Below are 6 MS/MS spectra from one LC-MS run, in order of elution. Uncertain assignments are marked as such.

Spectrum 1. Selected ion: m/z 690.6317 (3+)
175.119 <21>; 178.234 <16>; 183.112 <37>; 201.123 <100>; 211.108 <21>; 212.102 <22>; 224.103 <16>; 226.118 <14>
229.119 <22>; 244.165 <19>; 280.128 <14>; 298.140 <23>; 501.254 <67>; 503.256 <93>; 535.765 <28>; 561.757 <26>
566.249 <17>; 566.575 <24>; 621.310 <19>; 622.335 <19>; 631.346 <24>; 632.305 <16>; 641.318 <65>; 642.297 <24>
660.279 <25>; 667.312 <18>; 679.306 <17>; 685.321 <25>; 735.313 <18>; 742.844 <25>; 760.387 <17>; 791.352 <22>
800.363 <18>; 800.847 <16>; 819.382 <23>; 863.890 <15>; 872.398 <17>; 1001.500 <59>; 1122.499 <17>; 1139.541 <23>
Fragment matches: y1+ (175.119), y5+ (503.256), y6+ (631.346), y7+ (760.387), y10+ (1001.500), y10++ (501.254), b2+ (229.119), y11-H3PO4++ (535.765), b2-H2O+ (211.108), b3-H2O+ (298.140), b6-H2O+ (566.249), a2+ (201.123), internal PN (212.102)
Top hit: EVSGPNETSS(ph)PGSEKPSGSR via the M+1 peak
Posterior probability: 80%

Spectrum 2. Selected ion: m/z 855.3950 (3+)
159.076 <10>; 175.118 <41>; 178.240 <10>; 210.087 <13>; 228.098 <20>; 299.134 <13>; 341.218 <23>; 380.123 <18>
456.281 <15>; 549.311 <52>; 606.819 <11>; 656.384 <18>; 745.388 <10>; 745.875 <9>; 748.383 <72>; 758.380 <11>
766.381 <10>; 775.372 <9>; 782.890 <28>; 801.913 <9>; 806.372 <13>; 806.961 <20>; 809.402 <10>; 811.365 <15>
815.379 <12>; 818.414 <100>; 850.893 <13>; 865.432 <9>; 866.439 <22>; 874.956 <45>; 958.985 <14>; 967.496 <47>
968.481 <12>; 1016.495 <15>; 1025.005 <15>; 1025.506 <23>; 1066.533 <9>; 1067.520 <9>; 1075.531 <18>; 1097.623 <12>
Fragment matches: y1+ (175.118), y6+ (656.384), y8++ (456.281), y10+ (1097.623), y10++ (549.311), y11++ (606.819), y14++ (748.383), y19++ (1016.495), b2+ (159.076), y15-H3PO4++ (782.890), y16-H3PO4++ (818.414), y17-H3PO4++ (874.956), y19-H3PO4++ (967.496), y20-H3PO4++ (1025.005), y21-H3PO4++ (1075.531), b3-H2O+ (228.098), b4-H2O+ (299.134), y20-H3PO4++ iso1 (1025.506)
Top hit: ASSATDGQLAS(ph)PGEN(deam)GEVRPGQAKR
Posterior probability: 65%

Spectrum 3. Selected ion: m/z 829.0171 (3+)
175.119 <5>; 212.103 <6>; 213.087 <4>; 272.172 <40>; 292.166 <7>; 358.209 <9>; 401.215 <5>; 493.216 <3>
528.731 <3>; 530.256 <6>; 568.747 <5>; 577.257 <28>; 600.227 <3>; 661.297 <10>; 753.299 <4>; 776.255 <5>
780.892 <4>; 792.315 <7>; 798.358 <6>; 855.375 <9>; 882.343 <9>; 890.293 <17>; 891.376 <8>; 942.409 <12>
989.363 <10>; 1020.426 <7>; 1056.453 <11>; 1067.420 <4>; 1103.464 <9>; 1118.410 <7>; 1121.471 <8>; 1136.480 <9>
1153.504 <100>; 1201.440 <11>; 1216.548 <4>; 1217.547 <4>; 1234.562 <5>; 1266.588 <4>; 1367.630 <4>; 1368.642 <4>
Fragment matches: y1+ (175.119), y2+ (272.172), y3+ (401.215), y4+ (530.256), y5+ (661.297), y6+ (798.358), y7+ (855.375), y8+ (942.409), y9+ (1056.453), y9++ (528.731), y10+ (1153.504), y10++ (577.257), y11+ (1266.588), y12+ (1367.630), b2+ (292.166), b7+ (890.293), b8+ (989.363), b9+ (1118.410), y10-NH3+ (1136.480), y10-NH3++ (568.747), b7-H3PO4+ (792.315), b8-H3PO4+ (891.376), b9-H3PO4+ (1020.426), b10-H3PO4+ (1121.471), b10-H2O+ (1201.440), b11-H3PO4+ (1234.562), internal PN (212.103), internal PNSGH (493.216), y12+ iso1 (1368.642)
Top hit: KYSNS(ph)DN(deam)VETIPNSGHMEEPR
Posterior probability: 50%
Also possible: KYSN(deam)S(ph)DNVETIPNSGHMEEPR - 40%
Organism: Mus musculus

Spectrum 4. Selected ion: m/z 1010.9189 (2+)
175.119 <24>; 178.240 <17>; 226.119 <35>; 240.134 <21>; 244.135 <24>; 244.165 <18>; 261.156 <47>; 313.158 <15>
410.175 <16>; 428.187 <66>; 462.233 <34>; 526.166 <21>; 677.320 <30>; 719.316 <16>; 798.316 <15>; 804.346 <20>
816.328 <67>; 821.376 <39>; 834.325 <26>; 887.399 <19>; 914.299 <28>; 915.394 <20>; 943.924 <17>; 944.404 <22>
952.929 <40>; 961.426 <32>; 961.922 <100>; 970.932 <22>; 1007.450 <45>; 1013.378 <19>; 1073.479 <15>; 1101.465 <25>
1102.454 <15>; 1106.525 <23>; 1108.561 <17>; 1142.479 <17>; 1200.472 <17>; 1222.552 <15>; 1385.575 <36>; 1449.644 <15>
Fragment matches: y2+ (261.156), y4+ (462.233), y7+ (677.320), y9+ (821.376), y10+ (1007.450), y11+ (1106.525), b4+ (526.166), b7+ (914.299), b8+ (1013.378), y9-NH3+ (804.346), b3-H3PO4+ (313.158), b4-H3PO4+ (428.187), b7-H3PO4+ (816.328), b8-H3PO4+ (915.394), b9-H3PO4+ (1101.465), prec-H3PO4++ (961.426), prec-H3PO4++ iso1 (961.922)
Top hit: RS(ph)SDSWDVWGSGSASNNK via the M+1 peak
Posterior probability: 60%
Also possible: RSS(ph)DSWDVWGSGSASNNK via the M+1 peak - 30%
Positional isomers that this scan does not fully resolve.
Organism: Mus musculus

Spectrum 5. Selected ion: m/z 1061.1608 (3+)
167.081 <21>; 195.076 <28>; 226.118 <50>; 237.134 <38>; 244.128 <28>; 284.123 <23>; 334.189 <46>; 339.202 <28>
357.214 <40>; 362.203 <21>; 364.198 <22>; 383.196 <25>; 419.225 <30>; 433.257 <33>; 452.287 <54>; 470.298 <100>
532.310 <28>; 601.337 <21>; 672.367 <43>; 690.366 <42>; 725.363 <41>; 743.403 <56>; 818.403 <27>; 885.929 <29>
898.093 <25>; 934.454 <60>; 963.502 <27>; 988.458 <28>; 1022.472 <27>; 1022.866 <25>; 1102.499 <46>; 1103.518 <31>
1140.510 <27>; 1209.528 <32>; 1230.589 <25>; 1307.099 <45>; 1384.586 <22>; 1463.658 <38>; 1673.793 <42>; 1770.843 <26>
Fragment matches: y3+ (362.203), y4+ (419.225), y5+ (532.310), b3+ (357.214), b4+ (470.298), y7-H3PO4+ (672.367), y8-H3PO4+ (743.403), y11-H3PO4+ (1102.499), y12-H3PO4+ (1230.589), y21-H3PO4++ (1140.510), y24-H3PO4++ (1307.099), b3-H2O+ (339.202), b4-H2O+ (452.287), internal VH (237.134), internal DK (244.128), internal PVH (334.189), internal PVHV (433.257), internal PVHVYE (725.363)
Top hit: LDKLPVHVYEVDEEADKDEDAAS(ph)LGSQK via the M+1 peak
Posterior probability: 90%
Bonds covered: 5 of 27 | Organism: Mus musculus

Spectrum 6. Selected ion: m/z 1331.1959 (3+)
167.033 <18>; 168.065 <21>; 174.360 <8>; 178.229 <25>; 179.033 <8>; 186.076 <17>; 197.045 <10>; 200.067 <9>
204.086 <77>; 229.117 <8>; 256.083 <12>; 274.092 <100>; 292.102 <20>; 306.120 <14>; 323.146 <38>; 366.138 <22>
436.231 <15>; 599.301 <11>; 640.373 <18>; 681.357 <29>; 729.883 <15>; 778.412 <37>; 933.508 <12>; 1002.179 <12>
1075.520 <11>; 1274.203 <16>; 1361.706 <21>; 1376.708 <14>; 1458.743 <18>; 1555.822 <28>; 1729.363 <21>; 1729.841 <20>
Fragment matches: y9+ (933.508), y13+ (1361.706), y13++ (681.357), y14+ (1458.743), y14++ (729.883), y15+ (1555.822), y15++ (778.412)
Top hit: DEEC(cam)Y(ph)S(ph)ES(ph)EQEDPEVAVEAPPPPYASTTSSPVVR
Posterior probability: 45%

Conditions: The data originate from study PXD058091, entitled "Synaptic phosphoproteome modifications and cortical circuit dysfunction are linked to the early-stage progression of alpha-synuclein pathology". Sample species: Mus musculus. Sample details: strain: C57; material: sensorimotor cortex homogenate; treatment: alpha-synuclein preformed fibrils; time: 3 months post-injection; extract: phosphopeptide enrichment (PolyMAC). Enzyme used for proteolysis: trypsin. Spectra were recorded on Orbitrap Fusion Lumos using HCD fragmentation.